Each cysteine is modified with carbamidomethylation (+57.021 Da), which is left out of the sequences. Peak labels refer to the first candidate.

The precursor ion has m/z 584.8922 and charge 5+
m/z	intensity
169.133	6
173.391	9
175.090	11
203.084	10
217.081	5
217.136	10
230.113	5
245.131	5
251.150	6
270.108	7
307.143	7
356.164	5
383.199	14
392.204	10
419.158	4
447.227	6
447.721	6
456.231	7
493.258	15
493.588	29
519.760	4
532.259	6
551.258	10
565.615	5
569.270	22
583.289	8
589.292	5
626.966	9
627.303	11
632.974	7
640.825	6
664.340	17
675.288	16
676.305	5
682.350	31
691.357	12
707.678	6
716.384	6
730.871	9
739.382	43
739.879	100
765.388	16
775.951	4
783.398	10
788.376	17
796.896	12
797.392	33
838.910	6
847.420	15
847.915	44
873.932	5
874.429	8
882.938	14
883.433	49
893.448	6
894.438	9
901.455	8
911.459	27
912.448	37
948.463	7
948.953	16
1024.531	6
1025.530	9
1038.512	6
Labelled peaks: 307.14 is y2 +CK; 675.29 is y6; 788.38 is y7 +L; 901.46 is y8 +L; 1038.51 is y9 +H; 519.76 is y9++; 640.83 is y11++ +LQ[Deamidated]; 691.36 is y12++ +T; 739.88 is y13++ +P; 493.59 is y13+++; 797.39 is y14++ +D; 847.92 is y15++ +T; 565.62 is y15+++; 883.43 is y16++ +A; 589.29 is y16+++; 948.95 is y17++ +M; 632.97 is y17+++; 251.15 is b2 +IH; 569.27 is b6; 682.35 is b7 +I; 783.40 is b8 +T; 392.20 is b8++; 911.46 is b9 +Q; 456.23 is b9++; 1024.53 is b10 +I; 664.34 is b13++ +MAT; 730.87 is y13-H2O++; 838.91 is y15-H2O++; 874.43 is y16-H2O++; 551.26 is b6-H2O; 765.39 is b8-H2O; 383.20 is b8-H2O++; 893.45 is b9-H2O; 894.44 is b9-NH3; 447.23 is b9-H2O++; 447.72 is b9-NH3++; 175.09 is internal MA-CO; 203.08 is internal MA; 217.08 is internal TD; 217.14 is internal IM-CO; 230.11 is internal TQ; 245.13 is internal IM; 419.16 is internal MATD
Ranked matches:
1) IHSSGSITQIMATDPTLQ[Deamidated]HLLSSGHCK | 0.95
Mods: deamidation on Q18; Theoretical neutral mass: 2919.4219 Da; Mass error: +0.9 ppm; Explained intensity: 73%; Bond coverage: 17 of 26; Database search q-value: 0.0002; Protein's organism: Ferrimicrobium acidiphilum; Measured neutral mass: 2919.425 Da; Residues the ladder does not order: I1-H2, S3-S6, L17-Q18, S22-H25, C26-K27

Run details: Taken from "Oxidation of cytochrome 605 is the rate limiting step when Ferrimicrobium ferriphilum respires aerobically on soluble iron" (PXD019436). The sample under study is from Ferrimicrobium acidiphilum DSM 19497. The sample: run type: fraction series; strain: DSM 19497; material: cells; fraction: basic reverse phase fraction 04. Digest: trypsin. These are HCD spectra acquired on Orbitrap Fusion.